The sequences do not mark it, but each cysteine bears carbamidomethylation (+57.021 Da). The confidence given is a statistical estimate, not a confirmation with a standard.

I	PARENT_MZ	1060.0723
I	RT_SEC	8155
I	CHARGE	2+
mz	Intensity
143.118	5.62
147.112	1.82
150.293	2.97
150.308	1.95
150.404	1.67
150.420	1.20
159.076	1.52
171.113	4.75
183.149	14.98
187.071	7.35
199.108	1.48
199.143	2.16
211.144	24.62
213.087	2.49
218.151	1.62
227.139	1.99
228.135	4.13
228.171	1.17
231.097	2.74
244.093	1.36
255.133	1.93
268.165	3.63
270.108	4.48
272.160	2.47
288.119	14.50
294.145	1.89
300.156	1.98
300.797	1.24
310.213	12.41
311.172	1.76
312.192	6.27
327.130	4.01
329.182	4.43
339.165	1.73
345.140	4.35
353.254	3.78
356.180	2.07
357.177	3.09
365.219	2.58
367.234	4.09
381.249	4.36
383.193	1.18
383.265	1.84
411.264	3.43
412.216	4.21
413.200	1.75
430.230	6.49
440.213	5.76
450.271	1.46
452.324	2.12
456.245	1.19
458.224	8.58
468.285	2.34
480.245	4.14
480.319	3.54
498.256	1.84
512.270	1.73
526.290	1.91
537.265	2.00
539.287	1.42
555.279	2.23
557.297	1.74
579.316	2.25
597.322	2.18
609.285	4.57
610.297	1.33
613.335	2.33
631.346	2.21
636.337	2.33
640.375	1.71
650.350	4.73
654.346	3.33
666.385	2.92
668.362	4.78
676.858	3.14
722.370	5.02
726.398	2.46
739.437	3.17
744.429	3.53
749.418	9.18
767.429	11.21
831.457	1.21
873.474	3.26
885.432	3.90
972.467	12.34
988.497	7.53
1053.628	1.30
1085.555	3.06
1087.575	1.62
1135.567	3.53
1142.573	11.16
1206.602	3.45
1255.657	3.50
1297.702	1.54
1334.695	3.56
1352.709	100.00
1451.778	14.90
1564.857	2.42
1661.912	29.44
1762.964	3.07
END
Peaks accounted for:
y1 +K	147.112
y2 +A	218.151
y3 +F	365.219
y4 +D	480.245
y5 +E	609.285
y6 +I	722.370
y7 +Y	885.432
y8 +S	972.467
y9 +I	1085.555
y10 +G	1142.573
y11 +L	1255.657
y12 +P	1352.709
y12^2+	676.858
y13 +V	1451.778
y13^2+	726.398
y14 +I	1564.857
y15 +P	1661.912
y15^2+	831.457
y16 +T	1762.964
b2 +GI	171.113
b3 +G	228.135
b4 +E	357.177
b5 +T	458.224
b6 +P	555.279
b7 +I	668.362
b8 +V	767.429
y12-H2O	1334.695
y16-NH3^2+	873.474
b4-H2O	339.165
b5-H2O	440.213
b6-H2O	537.265
b7-H2O	650.350
b8-H2O	749.418
a2	143.118
a4	329.182
a5	430.230
a8	739.437
int. GE-CO	159.076
int. PI-CO	183.149
int. GE	187.071
int. TP	199.108
int. PI	211.144
int. ET-H2O	213.087
int. ET	231.097
int. PLG	268.165
int. GET-H2O	270.108
int. GET	288.119
int. IGE	300.156
int. PIV	310.213
int. TPI	312.192
int. VPLG	367.234
int. PLGI	381.249
int. PLGIS	468.285
int. PLGISY	631.346
Rank 1: GIGETPIVPLGISYIEDFAK (confidence 99%)
Formula: C99H155N21O30
Calculated monoisotopic mass: 2118.1249 Da
Explained intensity: 79%
Cleavages seen: 18 of 19
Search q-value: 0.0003
Source protein: Solute carrier organic anion transporter family member 1A1 (Slco1a1, P46720)
Protein positions: 169-188
Protein's organism: Rattus norvegicus
Order not shown by the fragments: G1-I2

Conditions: The sample was prepared from Rattus norvegicus. Recorded for this sample: strain: Sprague-Dawley; material: liver; treatment: disulfiram; dose: 100 mg/kg body weight; medium: standard diet; time: 12 weeks. Enzyme used for proteolysis: trypsin. Fragmentation was carried out by HCD, with Q Exactive as the instrument.